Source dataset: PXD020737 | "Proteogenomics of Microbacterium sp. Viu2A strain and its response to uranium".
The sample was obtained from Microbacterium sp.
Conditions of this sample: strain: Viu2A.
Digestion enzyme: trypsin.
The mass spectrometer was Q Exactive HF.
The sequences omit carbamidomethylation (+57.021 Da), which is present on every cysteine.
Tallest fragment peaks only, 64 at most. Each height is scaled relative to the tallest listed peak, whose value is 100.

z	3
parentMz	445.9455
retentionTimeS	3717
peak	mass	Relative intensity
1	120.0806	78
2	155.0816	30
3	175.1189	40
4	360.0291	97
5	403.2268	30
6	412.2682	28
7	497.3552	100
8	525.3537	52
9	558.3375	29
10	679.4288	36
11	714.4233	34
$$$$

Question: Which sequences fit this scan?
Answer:
1) RLAAIPGVAVNVR (confidence 99%)

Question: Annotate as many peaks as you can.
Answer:
| m/z | ion |
|---|---|
| 175.1189 | y1+ |
| 412.2682 | b4+ |
| 497.3552 | a5+ |
| 525.3537 | b5+ |
| 558.3375 | y5+ |
| 679.4288 | b7+ |
| 714.4233 | y7+ |

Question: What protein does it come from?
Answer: RNase adapter RapZ (rapZ, A0ACD4BA81, Microbacterium maritypicum), residues 271 to 283.

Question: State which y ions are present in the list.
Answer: y1, y5 and y7.

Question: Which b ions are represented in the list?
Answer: b4, b5 and b7.

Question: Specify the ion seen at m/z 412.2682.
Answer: Ion: b4+. m/z: 412.2682. Corresponds to the first 4 residues (RLAA), charge 1+.